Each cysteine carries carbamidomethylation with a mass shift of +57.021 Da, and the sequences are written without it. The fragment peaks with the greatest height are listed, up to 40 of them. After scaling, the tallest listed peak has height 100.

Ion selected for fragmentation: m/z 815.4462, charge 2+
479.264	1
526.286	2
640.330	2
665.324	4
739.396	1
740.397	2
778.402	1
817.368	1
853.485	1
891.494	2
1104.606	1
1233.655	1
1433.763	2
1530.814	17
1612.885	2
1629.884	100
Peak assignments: 479.264 y5, 665.324 y7 +GE, 778.402 y8 +I, 891.494 y9 +L, 1104.606 y11 +NV, 1233.655 y12 +E, 1433.763 y13 +K[Lactyl], 1530.814 y14 +P, 526.286 b4, 640.330 b5 +N, 739.396 b6 +V, 1629.884 precursor
Possible identities:
* VPK[Lactyl]ENVLIGEGAGFK 0.75

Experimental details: Sample source (organism): Mus musculus. The sample: material: kidney. Digestion protease: trypsin. These spectra were measured on timsTOF Pro. Fragment m/z values are singly charged equivalents where a charge could be assigned, and as recorded otherwise.